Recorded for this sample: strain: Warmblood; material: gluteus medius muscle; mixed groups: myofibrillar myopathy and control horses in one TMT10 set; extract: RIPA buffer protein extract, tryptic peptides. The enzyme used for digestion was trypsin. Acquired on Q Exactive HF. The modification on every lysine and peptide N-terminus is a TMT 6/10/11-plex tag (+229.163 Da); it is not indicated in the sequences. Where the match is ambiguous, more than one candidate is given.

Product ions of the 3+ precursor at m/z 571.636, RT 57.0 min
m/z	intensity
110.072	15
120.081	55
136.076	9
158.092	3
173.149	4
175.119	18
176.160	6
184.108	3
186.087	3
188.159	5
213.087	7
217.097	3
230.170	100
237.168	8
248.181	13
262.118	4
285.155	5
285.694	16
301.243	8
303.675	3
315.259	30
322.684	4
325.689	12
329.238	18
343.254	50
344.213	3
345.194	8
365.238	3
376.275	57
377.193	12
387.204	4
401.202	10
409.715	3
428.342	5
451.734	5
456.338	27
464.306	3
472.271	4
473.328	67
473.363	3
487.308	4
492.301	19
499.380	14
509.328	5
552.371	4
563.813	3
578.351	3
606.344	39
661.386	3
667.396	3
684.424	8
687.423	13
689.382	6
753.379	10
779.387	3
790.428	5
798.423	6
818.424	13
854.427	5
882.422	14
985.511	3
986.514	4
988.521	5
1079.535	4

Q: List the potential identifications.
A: VYNM[Oxidation]EFNPPK (confident, 99%)

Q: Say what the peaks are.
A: {"y1": 376.28, "y2": 473.33, "y2²⁺": 237.17, "y3²⁺": 285.69, "y4": 684.42, "b1": 329.24, "b2": 492.30, "b3": 606.34, "b4": 753.38, "b5": 882.42, "y3-H2O": 552.37, "y4-NH3": 667.40, "b4-CH4SO": 689.38, "b5-CH4SO": 818.42, "b7-CH4SO": 1079.54, "a1": 301.24, "a2": 464.31, "a3": 578.35, "a5": 854.43, "internal FN": 262.12, "immonium F": 120.08, "immonium Y": 136.08, "intact tag": 230.17}